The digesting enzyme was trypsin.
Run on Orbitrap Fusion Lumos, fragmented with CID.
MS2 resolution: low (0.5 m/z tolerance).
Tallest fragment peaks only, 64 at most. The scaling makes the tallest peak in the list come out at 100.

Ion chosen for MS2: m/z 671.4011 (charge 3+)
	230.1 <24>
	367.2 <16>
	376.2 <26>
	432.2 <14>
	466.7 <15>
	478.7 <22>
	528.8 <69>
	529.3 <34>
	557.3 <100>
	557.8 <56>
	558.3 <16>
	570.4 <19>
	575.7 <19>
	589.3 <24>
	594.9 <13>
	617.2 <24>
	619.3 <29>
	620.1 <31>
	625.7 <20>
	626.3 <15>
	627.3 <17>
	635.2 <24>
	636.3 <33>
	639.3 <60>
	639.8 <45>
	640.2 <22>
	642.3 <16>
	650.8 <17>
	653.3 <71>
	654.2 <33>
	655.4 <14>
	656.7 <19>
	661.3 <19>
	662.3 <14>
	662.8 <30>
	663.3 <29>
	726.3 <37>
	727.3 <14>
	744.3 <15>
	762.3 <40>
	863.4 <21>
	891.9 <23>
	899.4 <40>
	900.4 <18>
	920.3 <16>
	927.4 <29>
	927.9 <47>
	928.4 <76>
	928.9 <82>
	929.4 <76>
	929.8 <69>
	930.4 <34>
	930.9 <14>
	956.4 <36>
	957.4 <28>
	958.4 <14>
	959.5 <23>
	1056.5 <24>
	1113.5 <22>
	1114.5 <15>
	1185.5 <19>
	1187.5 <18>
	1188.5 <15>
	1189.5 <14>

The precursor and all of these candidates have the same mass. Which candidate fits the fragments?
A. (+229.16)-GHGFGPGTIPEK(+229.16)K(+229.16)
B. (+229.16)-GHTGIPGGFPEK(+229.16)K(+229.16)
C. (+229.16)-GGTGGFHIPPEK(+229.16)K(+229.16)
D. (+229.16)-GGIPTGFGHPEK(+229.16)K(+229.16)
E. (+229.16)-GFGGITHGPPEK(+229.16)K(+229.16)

E

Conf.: almost certain, 99%
Matched peaks: y2^2+ (367.2), y1 (376.2), b8^2+ (478.7), y5^2+ (528.8), y6^2+ (557.3), b10^2+ (575.7), y7^2+ (625.7), b5 (661.3), b6-18 (744.3), b6 (762.3), y12^2+ (863.4), b7 (899.4), b7 M+1 (900.4), b8 (956.4), y4 (959.5), y5 (1056.5), y6 (1113.5), y6 M+1 (1114.5)